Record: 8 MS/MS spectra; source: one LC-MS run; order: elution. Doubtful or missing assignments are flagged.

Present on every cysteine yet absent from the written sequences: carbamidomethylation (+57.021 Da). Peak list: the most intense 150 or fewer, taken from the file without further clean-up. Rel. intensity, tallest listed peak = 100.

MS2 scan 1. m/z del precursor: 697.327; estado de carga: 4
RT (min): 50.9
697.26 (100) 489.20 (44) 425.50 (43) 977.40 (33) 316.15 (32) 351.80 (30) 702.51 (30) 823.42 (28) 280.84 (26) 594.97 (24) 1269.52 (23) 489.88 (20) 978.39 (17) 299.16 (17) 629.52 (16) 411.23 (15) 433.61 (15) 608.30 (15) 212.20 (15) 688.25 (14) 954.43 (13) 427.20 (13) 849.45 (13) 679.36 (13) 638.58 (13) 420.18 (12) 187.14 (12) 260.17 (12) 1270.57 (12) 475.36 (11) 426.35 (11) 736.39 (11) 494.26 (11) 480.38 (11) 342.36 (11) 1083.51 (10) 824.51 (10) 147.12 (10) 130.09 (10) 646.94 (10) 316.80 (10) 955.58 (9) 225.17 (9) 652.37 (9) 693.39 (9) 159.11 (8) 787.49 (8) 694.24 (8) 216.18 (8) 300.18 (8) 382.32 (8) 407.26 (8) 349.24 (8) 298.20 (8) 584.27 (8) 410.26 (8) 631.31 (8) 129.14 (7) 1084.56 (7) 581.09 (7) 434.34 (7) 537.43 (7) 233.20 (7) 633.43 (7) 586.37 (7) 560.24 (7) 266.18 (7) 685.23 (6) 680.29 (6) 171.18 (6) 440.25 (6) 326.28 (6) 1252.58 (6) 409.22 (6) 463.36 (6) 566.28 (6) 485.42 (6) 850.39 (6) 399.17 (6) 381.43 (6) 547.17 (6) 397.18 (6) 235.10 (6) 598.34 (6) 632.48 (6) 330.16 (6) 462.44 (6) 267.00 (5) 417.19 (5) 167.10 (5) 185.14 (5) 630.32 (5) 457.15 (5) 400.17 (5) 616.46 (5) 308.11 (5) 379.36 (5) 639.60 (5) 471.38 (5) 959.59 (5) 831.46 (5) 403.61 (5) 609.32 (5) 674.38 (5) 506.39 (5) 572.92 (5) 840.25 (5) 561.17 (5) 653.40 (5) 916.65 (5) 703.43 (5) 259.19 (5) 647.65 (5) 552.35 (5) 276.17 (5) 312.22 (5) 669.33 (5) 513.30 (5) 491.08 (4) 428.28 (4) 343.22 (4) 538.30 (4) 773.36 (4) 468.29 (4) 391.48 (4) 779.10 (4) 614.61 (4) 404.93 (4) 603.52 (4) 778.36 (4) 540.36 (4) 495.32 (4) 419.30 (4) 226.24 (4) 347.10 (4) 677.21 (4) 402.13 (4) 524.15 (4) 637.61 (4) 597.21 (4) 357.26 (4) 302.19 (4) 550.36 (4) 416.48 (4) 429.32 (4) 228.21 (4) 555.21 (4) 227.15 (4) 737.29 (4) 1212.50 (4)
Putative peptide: HSTPHAAFQPNSQIGEEMSQNSFIK via the M+1 peak
Probability correct: 0.80
Other contenders: HSTPHAAFQPN(+0.98)SQIGEEMSQNSFIK 0.05
Labelled peaks for the first candidate:
147.12  y(1)
260.17  y(2)
407.26  y(3)
494.26  y(4)
608.30  y(5)
736.39  y(6)
823.42  y(7)
954.43  y(8)
1083.51  y(9)
1212.50  y(10)
1269.52  y(11)
212.20  b(4)^2+
560.24  b(5)
280.84  b(5)^2+
631.31  b(6)
316.15  b(6)^2+
351.80  b(7)^2+
849.45  b(8)
977.40  b(9)
489.20  b(9)^2+
594.97  b(11)^2+
702.51  b(13)^2+
787.49  b(15)^2+
130.09  y(1)-17
308.11  b(3)-18
495.32  y(4) 13C
609.32  y(5) 13C
737.29  y(6) 13C
824.51  y(7) 13C
850.39  b(8) 13C
955.58  y(8) 13C
978.39  b(9) 13C
1084.56  y(9) 13C
1270.57  y(11) 13C

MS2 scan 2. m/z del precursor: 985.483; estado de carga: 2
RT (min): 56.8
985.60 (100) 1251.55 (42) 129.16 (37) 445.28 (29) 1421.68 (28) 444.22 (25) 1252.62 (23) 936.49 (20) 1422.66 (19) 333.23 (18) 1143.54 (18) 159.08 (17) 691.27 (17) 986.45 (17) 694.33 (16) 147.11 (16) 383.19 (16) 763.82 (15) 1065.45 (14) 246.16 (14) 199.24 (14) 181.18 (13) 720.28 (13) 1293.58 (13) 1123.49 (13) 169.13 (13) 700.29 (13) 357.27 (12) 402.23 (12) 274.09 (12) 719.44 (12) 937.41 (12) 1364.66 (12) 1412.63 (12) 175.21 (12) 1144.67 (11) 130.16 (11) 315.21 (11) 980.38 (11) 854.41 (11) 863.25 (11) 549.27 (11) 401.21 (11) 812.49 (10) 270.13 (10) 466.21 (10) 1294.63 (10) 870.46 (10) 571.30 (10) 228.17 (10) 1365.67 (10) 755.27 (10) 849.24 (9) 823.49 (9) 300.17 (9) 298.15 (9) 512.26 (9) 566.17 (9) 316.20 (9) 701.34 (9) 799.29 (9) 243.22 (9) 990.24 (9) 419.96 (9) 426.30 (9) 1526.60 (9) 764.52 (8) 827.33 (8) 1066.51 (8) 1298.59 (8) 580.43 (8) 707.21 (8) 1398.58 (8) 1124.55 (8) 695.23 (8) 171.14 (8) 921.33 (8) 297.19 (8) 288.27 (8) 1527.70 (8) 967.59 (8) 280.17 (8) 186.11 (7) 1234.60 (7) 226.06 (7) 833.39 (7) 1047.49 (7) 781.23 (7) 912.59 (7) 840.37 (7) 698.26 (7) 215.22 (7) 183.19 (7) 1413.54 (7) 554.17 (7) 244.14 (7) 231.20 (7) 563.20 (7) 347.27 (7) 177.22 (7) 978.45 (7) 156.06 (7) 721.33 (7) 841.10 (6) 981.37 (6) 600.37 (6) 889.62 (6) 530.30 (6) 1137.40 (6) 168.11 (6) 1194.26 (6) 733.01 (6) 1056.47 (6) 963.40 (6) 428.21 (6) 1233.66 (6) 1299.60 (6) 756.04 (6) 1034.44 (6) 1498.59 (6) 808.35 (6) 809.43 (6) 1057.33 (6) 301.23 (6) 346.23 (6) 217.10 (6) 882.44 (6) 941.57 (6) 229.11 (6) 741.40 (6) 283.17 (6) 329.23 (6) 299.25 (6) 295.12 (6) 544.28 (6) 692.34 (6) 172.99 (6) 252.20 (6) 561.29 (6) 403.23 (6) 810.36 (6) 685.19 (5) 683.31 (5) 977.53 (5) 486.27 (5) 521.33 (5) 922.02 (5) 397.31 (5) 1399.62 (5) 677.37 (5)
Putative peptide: KGFSEGLWEIENNPTVK with a sodium ion in place of a proton (+21.982 Da); the site is not settled
Probability correct: 0.90
Labelled peaks:
147.11  y(1)
246.16  y(2)
347.27  y(3)
444.22  y(4)
823.49  y(7)
936.49  y(8)
1065.45  y(9)
1251.55  y(10)
1364.66  y(11)
1421.68  y(12)
186.11  b(2)
333.23  b(3)
549.27  b(5)
719.44  b(7)
1034.44  b(9)
1298.59  b(11)
1412.63  b(12)
1526.60  b(13)
763.82  b(13)^2+
129.16  y(1)-18
228.17  y(2)-18
329.23  y(3)-18
1047.49  y(9)-18
1234.60  y(10)-17
168.11  b(2)-18
169.13  b(2)-17
315.21  b(3)-18
402.23  b(4)-18
159.08  immonium W
937.41  y(8) 13C
1066.51  y(9) 13C
1252.62  y(10) 13C
1299.60  b(11) 13C
1365.67  y(11) 13C
1413.54  b(12) 13C
1422.66  y(12) 13C
1527.70  b(13) 13C

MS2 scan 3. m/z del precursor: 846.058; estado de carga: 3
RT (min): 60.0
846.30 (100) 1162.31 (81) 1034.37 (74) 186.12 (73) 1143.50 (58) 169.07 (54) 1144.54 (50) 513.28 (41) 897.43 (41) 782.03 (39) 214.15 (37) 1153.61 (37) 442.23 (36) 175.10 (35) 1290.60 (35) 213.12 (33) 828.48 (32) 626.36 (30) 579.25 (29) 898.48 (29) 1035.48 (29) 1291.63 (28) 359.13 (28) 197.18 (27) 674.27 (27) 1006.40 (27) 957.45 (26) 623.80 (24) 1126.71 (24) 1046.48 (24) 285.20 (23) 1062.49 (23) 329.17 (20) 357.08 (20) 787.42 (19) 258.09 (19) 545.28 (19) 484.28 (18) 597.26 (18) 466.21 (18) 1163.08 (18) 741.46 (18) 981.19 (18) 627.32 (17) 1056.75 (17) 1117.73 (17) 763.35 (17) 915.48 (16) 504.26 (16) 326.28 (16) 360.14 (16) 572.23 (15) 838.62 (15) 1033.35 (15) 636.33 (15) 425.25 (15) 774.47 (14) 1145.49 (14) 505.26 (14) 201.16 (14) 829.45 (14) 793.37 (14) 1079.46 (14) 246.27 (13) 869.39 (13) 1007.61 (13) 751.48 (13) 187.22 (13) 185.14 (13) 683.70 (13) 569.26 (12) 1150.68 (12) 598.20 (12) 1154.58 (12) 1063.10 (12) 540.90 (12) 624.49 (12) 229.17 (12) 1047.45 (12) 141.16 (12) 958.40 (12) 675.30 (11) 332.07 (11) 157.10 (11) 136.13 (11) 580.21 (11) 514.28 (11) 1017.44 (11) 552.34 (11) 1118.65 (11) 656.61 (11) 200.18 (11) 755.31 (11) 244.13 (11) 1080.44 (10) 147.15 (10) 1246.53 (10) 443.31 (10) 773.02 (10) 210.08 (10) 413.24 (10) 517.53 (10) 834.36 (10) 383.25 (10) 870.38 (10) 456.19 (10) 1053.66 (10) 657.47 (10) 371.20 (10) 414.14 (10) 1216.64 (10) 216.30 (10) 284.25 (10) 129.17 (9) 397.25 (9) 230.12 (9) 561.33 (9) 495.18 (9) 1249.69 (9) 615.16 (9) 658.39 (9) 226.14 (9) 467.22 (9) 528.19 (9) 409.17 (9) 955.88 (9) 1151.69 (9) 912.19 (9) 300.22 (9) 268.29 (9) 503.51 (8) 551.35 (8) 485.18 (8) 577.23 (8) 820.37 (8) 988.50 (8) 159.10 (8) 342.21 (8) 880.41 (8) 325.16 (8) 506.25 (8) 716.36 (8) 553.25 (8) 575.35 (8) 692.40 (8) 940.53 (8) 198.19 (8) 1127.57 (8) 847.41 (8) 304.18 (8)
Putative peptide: NVAQYNANHPDFPMQIEQLER + a sodium ion in place of a proton (+21.982 Da) (site open)
Probability correct: 0.90
Labelled peaks:
175.10  y(1)
304.18  y(2)
545.28  y(4)
674.27  y(5)
787.42  y(6)
915.48  y(7)
1046.48  y(8)
1143.50  y(9)
1290.60  y(10)
981.19  y(16)^2+
1062.49  y(17)^2+
1126.71  y(18)^2+
1162.31  y(19)^2+
214.15  b(2)
285.20  b(3)
413.24  b(4)
1246.53  b(11)
623.80  b(11)^2+
157.10  y(1)-18
528.19  y(4)-17
186.12  a(2)
136.13  immonium Y
675.30  y(5) 13C
1047.45  y(8) 13C
1144.54  y(9) 13C
1291.63  y(10) 13C

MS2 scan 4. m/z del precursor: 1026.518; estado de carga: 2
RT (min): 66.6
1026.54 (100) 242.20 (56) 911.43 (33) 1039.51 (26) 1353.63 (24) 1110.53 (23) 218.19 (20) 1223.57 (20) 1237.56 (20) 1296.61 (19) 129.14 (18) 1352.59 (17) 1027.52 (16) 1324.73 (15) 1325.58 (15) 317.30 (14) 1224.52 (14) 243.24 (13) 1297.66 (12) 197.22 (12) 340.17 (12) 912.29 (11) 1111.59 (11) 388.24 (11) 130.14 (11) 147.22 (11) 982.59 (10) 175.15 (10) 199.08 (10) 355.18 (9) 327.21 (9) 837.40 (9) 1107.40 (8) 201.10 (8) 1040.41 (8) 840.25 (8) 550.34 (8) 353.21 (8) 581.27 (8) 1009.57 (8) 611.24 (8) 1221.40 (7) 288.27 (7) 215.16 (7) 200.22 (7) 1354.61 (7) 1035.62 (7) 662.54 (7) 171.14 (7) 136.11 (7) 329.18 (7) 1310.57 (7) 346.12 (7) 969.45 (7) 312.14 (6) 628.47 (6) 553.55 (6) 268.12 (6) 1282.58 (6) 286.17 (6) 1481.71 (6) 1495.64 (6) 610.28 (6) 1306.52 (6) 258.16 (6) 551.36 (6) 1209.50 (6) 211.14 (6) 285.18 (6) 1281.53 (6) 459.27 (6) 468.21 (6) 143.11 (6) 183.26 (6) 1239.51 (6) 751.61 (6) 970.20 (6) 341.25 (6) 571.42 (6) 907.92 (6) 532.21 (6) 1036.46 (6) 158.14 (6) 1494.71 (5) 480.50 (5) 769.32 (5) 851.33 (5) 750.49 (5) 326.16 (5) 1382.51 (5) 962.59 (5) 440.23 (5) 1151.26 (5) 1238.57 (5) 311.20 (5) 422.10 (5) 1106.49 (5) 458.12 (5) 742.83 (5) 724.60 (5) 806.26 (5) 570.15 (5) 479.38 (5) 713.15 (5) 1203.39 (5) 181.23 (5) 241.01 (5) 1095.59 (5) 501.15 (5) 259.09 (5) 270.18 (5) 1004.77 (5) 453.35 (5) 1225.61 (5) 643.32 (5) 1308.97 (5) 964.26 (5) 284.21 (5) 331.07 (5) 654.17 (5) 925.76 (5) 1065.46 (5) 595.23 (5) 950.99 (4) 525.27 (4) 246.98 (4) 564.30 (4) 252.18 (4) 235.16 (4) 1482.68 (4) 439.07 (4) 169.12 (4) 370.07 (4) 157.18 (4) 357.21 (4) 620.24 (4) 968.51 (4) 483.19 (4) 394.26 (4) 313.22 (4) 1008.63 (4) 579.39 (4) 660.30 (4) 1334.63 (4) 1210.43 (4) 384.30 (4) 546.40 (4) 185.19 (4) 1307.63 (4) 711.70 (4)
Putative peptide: GAILSEEELAAMSPTAAAVAK with a sodium ion in place of a proton (+21.982 Da) (unlocalised)
Probability correct: 0.90
Labelled peaks:
147.22  y(1)
218.19  y(2)
317.30  y(3)
388.24  y(4)
459.27  y(5)
1352.59  y(14)
1481.71  y(15)
962.59  y(19)^2+
129.14  b(2)
242.20  b(3)
355.18  b(4)
571.42  b(6)
851.33  b(8)
1035.62  b(10)
1106.49  b(11)
1237.56  b(12)
1324.73  b(13)
1334.63  y(14)-18
1036.46  b(10) 13C
1238.57  b(12) 13C
1325.58  b(13) 13C
1482.68  y(15) 13C

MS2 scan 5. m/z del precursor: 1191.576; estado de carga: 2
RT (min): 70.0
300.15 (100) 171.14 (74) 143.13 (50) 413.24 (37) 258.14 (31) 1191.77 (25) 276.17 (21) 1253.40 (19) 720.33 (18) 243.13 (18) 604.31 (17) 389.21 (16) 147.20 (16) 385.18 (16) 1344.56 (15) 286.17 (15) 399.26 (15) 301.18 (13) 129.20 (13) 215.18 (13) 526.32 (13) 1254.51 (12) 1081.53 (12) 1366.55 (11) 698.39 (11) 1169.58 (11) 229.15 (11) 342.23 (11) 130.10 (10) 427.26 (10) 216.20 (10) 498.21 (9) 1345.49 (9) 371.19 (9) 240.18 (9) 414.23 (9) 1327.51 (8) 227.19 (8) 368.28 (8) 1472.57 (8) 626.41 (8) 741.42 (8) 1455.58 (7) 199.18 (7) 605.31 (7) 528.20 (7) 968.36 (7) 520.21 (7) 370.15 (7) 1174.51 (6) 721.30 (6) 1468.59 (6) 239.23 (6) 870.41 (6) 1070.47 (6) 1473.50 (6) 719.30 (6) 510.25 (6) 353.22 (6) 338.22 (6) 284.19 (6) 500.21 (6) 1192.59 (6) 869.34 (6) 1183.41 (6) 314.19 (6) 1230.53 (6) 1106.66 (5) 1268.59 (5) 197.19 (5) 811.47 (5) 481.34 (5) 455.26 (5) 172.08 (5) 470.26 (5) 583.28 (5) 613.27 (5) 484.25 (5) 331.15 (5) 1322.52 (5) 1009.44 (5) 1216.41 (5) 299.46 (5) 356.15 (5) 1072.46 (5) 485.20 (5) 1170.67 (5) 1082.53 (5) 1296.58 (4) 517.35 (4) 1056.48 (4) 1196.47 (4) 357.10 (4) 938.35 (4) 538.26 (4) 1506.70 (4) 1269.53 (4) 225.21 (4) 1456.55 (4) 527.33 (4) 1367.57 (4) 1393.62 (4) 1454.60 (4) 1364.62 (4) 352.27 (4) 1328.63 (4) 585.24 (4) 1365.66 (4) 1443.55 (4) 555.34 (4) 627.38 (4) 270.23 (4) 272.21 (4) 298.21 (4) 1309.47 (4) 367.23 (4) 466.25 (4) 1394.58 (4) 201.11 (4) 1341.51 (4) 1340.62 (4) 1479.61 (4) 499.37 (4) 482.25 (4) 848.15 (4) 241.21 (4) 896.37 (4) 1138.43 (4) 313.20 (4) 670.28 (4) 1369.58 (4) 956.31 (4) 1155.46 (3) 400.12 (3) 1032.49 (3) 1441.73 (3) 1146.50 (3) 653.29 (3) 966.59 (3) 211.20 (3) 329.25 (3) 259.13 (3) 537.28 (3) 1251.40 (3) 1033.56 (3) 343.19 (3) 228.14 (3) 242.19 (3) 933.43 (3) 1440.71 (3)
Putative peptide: AVELLGDIVQNCSLEDSQIEK + a sodium ion in place of a proton (+21.982 Da) (site open)
Probability correct: 0.90
Labelled peaks:
147.20  y(1)
276.17  y(2)
389.21  y(3)
517.35  y(4)
604.31  y(5)
741.42  y(6)
870.41  y(7)
1070.47  y(9)
1230.53  y(10)
1344.56  y(11)
1472.57  y(12)
171.14  b(2)
300.15  b(3)
413.24  b(4)
526.32  b(5)
583.28  b(6)
698.39  b(7)
811.47  b(8)
129.20  y(1)-18
258.14  y(2)-18
371.19  y(3)-18
1327.51  y(11)-17
1454.60  y(12)-18
1455.58  y(12)-17
143.13  a(2)
272.21  a(3)
385.18  a(4)
555.34  a(6)
414.23  b(4) 13C
527.33  b(5) 13C
605.31  y(5) 13C
1328.63  y(11)-17 13C
1345.49  y(11) 13C
1456.55  y(12)-17 13C
1473.50  y(12) 13C

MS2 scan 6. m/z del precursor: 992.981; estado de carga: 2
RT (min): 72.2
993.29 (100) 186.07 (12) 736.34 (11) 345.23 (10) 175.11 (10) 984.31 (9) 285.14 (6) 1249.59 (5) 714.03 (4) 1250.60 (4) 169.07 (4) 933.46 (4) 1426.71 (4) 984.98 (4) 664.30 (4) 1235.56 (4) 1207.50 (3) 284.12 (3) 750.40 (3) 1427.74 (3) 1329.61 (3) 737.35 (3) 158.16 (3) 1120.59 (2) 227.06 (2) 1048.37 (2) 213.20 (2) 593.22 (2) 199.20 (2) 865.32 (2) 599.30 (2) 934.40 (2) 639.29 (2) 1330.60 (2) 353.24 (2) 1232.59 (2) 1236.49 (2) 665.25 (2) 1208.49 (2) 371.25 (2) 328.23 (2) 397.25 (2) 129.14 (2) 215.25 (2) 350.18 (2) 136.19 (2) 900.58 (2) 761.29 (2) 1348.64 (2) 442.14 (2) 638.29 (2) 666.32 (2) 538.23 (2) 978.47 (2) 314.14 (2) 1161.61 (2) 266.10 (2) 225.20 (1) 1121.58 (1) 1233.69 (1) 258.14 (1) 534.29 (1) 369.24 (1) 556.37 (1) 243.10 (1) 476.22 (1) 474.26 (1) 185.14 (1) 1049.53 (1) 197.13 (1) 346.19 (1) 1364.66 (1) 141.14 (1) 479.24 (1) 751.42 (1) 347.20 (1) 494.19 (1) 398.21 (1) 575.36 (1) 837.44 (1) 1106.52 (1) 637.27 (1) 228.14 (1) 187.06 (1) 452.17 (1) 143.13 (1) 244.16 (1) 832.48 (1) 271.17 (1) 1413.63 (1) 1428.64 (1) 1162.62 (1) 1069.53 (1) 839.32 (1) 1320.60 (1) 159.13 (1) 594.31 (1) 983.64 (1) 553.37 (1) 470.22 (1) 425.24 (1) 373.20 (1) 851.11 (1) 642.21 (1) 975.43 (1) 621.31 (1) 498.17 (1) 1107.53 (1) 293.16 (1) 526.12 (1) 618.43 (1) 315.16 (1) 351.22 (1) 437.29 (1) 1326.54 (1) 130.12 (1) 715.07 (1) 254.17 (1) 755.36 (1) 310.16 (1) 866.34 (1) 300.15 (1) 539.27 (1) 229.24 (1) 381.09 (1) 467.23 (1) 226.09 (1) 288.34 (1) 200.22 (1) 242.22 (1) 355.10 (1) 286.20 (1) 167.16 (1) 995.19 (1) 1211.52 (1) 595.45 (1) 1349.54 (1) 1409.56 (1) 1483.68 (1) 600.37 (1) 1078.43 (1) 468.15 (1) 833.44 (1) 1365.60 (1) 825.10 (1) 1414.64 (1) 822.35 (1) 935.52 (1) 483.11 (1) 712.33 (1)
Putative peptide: GQVLNSDELQELYEGLR with a sodium ion in place of a proton (+21.982 Da); the site is not settled
Probability correct: 0.90
Labelled peaks:
175.11  y(1)
288.34  y(2)
345.23  y(3)
474.26  y(4)
637.27  y(5)
750.40  y(6)
1120.59  y(9)
1249.59  y(10)
851.11  y(14)^2+
900.58  y(15)^2+
186.07  b(2)
285.14  b(3)
398.21  b(4)
599.30  b(6)
736.34  b(7)
865.32  b(8)
978.47  b(9)
1106.52  b(10)
1235.56  b(11)
1348.64  b(12)
271.17  y(2)-17
328.23  y(3)-17
1232.59  y(10)-17
169.07  b(2)-17
494.19  b(5)-18
1078.43  a(10)
1483.68  a(13)
984.31  p-18^2+
136.19  immonium Y
600.37  b(6) 13C
751.42  y(6) 13C
866.34  b(8) 13C
1107.53  b(10) 13C
1121.58  y(9) 13C
1233.69  y(10)-17 13C
1236.49  b(11) 13C
1250.60  y(10) 13C
1349.54  b(12) 13C

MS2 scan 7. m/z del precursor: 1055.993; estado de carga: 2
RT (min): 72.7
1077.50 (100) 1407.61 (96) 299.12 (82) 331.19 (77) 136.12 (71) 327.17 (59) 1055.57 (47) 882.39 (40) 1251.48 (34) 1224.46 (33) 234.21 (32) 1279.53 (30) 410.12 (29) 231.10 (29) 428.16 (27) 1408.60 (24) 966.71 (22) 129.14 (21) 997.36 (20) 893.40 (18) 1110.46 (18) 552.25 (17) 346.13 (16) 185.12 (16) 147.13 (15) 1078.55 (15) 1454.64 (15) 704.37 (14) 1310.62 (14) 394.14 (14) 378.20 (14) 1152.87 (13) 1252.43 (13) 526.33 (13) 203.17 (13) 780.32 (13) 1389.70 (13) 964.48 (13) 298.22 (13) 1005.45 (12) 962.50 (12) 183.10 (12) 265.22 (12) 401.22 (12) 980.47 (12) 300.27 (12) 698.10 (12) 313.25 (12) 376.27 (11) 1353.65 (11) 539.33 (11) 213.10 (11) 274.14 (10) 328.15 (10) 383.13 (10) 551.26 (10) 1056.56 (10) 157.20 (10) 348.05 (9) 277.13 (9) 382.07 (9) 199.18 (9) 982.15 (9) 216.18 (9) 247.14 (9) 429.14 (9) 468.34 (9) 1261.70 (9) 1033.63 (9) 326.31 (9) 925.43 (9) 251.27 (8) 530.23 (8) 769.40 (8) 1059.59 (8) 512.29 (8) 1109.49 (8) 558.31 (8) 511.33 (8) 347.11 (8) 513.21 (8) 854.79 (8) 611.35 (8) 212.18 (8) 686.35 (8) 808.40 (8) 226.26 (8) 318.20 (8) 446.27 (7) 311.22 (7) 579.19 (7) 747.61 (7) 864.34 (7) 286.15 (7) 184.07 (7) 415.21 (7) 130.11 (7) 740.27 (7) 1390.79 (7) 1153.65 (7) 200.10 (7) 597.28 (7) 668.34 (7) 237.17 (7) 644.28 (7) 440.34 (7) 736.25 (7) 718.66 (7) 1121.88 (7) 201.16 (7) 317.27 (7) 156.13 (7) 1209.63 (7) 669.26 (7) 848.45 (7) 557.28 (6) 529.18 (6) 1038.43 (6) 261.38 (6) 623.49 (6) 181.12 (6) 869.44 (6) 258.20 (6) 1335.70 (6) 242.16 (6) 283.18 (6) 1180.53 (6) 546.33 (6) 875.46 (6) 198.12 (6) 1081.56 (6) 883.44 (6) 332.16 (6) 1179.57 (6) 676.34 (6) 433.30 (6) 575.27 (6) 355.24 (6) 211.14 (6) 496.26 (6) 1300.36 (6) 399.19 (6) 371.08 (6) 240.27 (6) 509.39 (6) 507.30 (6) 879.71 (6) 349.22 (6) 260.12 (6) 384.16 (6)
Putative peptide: YYTEFPTVLDITAEDPSK, carrying a sodium ion in place of a proton (+21.982 Da) at an undetermined site
Probability correct: 0.90
Labelled peaks:
147.13  y(1)
234.21  y(2)
331.19  y(3)
446.27  y(4)
575.27  y(5)
997.36  y(9)
1110.46  y(10)
1209.63  y(11)
1310.62  y(12)
1407.61  y(13)
327.17  b(2)
428.16  b(3)
704.37  b(5)
1251.48  b(10)
129.14  y(1)-18
216.18  y(2)-18
313.25  y(3)-18
558.31  y(5)-17
980.47  y(9)-17
1389.70  y(13)-18
410.12  b(3)-18
539.33  b(4)-18
686.35  b(5)-18
299.12  a(2)
529.18  a(4)
676.34  a(5)
429.14  b(3) 13C
1252.43  b(10) 13C
1408.60  y(13) 13C

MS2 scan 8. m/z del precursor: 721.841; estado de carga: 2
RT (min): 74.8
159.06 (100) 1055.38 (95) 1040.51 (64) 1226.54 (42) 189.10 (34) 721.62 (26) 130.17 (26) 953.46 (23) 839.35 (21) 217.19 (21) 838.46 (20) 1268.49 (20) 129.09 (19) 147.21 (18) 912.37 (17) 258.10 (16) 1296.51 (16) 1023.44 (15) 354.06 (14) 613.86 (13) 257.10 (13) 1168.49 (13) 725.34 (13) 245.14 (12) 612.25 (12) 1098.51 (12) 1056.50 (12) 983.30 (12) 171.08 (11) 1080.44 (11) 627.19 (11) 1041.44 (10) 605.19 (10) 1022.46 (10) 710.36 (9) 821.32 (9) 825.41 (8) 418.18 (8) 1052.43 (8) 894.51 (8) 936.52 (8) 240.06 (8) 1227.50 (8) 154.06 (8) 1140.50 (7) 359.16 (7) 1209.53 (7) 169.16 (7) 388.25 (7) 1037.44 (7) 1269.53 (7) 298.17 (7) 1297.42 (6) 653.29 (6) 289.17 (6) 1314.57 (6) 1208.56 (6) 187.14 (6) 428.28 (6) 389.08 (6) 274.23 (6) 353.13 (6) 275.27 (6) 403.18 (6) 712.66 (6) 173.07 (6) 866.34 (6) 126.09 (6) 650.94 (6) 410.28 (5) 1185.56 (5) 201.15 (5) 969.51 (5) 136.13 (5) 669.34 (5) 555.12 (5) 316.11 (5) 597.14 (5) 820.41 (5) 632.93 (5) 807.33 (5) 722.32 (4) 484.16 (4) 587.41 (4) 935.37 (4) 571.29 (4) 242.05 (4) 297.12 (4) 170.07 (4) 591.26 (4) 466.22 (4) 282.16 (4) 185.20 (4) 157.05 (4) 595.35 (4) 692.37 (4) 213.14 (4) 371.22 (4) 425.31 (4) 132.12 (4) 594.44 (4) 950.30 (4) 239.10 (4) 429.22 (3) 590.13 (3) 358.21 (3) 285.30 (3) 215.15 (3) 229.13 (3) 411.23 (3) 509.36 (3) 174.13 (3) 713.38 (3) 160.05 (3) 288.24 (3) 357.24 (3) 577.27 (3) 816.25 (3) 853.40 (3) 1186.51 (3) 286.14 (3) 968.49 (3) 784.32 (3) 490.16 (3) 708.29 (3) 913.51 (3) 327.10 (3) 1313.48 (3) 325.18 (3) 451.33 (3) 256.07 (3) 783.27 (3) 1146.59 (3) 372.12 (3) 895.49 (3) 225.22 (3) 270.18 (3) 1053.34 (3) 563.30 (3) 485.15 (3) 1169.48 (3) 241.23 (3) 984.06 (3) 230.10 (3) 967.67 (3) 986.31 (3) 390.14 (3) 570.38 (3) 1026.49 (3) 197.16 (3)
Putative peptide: unassigned

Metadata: Species of origin: Homo sapiens. Experimental condition: run type: fraction series; strain: HCCLM3; material: cultured cells; health: hepatocellular carcinoma; medium: DMEM with 10% fetal bovine serum; extract: whole-cell lysate tryptic peptides, high-pH reversed-phase fractionated; fraction: 4. Digestion of the proteins employed trypsin. Acquired on Q Exactive HF with HCD. The fragment scans are low resolution (about ±0.5 m/z).